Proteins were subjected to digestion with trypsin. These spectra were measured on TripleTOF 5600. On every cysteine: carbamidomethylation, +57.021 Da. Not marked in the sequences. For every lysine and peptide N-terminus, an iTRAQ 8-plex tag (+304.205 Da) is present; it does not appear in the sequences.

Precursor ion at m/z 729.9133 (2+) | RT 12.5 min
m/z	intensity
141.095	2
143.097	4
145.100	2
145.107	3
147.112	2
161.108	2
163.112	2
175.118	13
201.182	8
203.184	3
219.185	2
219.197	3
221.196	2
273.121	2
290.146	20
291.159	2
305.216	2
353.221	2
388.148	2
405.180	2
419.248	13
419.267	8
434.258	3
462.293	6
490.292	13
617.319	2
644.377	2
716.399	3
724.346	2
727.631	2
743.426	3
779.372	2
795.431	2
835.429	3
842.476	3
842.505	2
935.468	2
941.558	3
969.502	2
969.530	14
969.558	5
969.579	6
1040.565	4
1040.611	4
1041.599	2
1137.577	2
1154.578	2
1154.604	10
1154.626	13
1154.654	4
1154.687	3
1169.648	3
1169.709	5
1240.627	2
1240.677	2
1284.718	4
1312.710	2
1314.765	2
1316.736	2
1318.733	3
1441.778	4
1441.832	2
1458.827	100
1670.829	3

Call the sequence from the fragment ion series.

The uncharged mass of the precursor at m/z 729.9133 (2+) is 1457.812 Da.

In the y series, reading runs from the C-terminus and begins at water plus a proton (19.018):
y1 175.118: +156.100 = R
y2 290.146: +115.028 = D
y3 405.180: +115.034 = D
y5 617.319: +212.139 = a gap that may be L/I + V (this step gives no order)
y6 716.399: +99.080 = V
y 969.530: +253.131 = a stretch that the mass alone does not identify
y 1040.565: +71.035 = A
MH+ exceeds the last y ion by 418.25, corresponding to N with the terminal +304.21

Here is the b series, read from the N-terminus and starting from a proton (1.007):
b1 419.248: +418.241 = N with the terminal +304.21
b2 490.292: +71.044 = A
b4 644.377: +154.085 = a gap that may be G + P (this step gives no order)
b5 743.426: +99.049 = V
b6 842.505: +99.079 = V
b7 941.558: +99.053 = V

Across the two ladders, b 941.558 to the complement of y 405.180: 113.09 = L/I

These steps get as far as NA<154.085>VVVLDDR, leaving the gaps open. Leu and Ile weigh the same, so both are written L.

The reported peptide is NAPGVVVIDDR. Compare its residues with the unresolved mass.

- PG: calculated 154.074, observed 154.085
The whole peptide comes to 1457.814 Da, against 1457.812 measured.

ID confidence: high, 99%
Annotated peaks: y1 at 175.118 | y2-NH3 at 273.121 | y2 at 290.146 | y3-NH3 at 388.148 | y3 at 405.180 | b1 at 419.248 | a2 at 462.293 | b2 at 490.292 | y5 at 617.319 | b4 at 644.377 | y6 at 716.399 | b5 at 743.426 | b6 at 842.505 | b7 at 941.558 | y9 at 969.530 | y10 at 1040.565 | b10 at 1284.718